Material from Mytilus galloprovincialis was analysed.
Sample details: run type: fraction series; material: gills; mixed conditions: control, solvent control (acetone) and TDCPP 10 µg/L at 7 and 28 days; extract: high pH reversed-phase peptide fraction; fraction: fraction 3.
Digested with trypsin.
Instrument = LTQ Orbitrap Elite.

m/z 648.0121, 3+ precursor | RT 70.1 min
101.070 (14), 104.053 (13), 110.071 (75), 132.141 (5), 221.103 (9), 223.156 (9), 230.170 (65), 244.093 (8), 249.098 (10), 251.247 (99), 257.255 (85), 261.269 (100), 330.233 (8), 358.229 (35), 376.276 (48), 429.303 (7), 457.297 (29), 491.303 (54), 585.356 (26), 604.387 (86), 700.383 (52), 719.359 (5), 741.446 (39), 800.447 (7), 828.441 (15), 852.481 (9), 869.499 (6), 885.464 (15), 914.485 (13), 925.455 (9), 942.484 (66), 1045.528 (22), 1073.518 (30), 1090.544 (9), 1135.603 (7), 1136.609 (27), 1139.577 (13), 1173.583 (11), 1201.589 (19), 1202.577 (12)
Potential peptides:
1) (+229.16)-QVQDQGGMQHLDK(+229.16) (99%)
Mods: a TMT 6/10/11-plex tag on the N-terminus and a TMT 6/10/11-plex tag on K13
Elemental formula: C76[13C]8H138N22[15N]2O26S
Matched intensity: 67%
Source protein: Programmed cell death 6-interacting protein (MGAL_10B068196, A0A8B6D9E3)
Protein's organism: Mytilus galloprovincialis
Residues the ladder does not order: none
Labelled peaks: Imm-Q 101.07, Imm-M 104.05, Imm-H 110.07, intact tag 230.17, internal-QD 244.09, a1 330.23, b1 358.23, y1 376.28, a2 429.30, b2 457.30, y2 491.30, b3 585.36, y3 604.39, b4 700.38, y4 741.45, a5 800.45, b5 828.44, y5-NH3 852.48, y5 869.50, b6 885.46, a7 914.49, b7-NH3 925.46, b7 942.48, a8 1045.53, b8 1073.52, a9 1173.58, b9 1201.59